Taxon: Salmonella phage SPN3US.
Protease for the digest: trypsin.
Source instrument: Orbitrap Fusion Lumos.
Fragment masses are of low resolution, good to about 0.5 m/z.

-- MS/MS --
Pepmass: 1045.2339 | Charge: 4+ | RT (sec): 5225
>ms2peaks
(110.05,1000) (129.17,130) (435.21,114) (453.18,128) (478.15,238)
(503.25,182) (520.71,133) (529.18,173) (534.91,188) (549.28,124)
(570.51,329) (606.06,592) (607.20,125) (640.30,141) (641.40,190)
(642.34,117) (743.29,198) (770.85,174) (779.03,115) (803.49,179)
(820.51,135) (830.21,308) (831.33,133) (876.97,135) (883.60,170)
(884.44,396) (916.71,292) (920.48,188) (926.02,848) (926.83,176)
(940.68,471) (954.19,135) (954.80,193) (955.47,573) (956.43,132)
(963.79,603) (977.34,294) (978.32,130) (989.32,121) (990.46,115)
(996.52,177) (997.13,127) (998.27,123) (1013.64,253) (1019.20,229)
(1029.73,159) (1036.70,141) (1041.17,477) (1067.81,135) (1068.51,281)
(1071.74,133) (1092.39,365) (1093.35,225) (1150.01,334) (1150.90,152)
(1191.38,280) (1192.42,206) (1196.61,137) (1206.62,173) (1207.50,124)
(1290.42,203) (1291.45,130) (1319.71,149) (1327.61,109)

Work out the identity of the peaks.
435.21 is y3; 549.28 is y4; 606.06 is y5; 743.29 is y6; 830.21 is y7; 977.34 is y8; 1092.39 is y9; 1191.38 is y10; 1290.42 is y11; 770.85 is y13²⁺; 940.68 is y16²⁺; 1071.74 is y18²⁺; 803.49 is y20³⁺; 503.25 is b4; 640.30 is b5; 955.47 is b8; 478.15 is b8²⁺; 1068.51 is b9; 534.91 is b9²⁺; 570.51 is b10²⁺; 641.40 is b12²⁺; 779.03 is b14²⁺; 1019.20 is b18²⁺; 1150.01 is b20²⁺; 1206.62 is b21²⁺; 1319.71 is b23²⁺; 926.02 is b24³⁺; 963.79 is b25³⁺; 996.52 is b26³⁺; 1029.73 is b27³⁺; 110.05 is immonium H; 607.20 is y5 13C; 831.33 is y7 13C; 956.43 is b8 13C; 978.32 is y8 13C; 1093.35 is y9 13C; 1192.42 is y10 13C; 1291.45 is y11 13C

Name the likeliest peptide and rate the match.
KPNYHAEDIAAAC(+57.02)DTLHEFDLPEHLVVDFSHGNC(+57.02)QK
P(correct): 0.99
Other candidates: none

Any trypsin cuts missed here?
Zero.